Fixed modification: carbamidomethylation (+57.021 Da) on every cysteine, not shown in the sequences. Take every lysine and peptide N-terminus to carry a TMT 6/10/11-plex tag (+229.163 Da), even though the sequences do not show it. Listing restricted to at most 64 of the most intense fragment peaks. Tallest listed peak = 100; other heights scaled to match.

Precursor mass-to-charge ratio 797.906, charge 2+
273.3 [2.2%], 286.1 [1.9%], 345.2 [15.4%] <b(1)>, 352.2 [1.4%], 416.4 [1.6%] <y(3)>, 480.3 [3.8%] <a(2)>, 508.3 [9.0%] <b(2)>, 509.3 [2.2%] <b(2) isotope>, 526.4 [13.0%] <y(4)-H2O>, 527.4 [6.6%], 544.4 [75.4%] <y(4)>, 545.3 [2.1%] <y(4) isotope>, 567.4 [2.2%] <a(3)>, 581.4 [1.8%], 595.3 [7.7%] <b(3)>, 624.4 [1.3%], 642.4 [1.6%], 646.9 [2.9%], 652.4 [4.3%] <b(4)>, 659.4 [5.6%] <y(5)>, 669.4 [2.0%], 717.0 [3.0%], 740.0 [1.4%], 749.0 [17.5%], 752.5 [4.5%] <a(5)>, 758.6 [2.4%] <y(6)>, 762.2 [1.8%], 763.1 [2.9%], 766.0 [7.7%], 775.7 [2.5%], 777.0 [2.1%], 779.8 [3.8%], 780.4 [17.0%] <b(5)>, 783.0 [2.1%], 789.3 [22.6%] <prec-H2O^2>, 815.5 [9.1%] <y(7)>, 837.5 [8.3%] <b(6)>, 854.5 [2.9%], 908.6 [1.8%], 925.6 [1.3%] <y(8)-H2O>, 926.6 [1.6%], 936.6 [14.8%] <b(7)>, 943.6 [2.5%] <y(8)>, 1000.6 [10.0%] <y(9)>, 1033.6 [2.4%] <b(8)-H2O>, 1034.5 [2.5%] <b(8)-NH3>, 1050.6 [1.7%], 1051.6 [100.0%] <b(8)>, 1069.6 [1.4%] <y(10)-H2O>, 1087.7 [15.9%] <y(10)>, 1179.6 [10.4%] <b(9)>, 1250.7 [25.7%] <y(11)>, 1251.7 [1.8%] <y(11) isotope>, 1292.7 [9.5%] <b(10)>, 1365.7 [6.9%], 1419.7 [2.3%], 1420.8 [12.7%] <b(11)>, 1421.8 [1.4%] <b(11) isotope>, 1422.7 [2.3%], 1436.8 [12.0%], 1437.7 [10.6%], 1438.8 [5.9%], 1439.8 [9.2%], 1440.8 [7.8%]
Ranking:
* DYSGQGVDQLQR | very high, 99%
Modified residues: only the fixed ones; Elemental formula: C64[13C]4H108N19[15N]O24; Matched intensity: 76%; Bond coverage: 11 of 11; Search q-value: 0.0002; Taxon: Homo sapiens; Stretches of unproven order: none

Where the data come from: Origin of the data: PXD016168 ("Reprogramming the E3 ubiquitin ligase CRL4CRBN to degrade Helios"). Sampled organism(s): Homo sapiens. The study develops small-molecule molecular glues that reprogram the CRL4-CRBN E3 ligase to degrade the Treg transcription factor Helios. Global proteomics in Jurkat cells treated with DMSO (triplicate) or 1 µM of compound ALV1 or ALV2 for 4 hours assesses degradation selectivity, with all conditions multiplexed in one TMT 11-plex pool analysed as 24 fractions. Sample details: run type: fraction series; strain: Jurkat; material: cells; health: T-cell acute lymphoblastic leukemia cell line; time: 4 hours; tmt channels: vehicle (DMSO) x3, ALV1 1 µM, ALV2 1 µM; fraction: 20. The protease used was trypsin. Acquisition details: instrument Orbitrap Fusion Lumos, fragmentation CID. Fragments were measured at unit resolution, so match them within 0.5 m/z.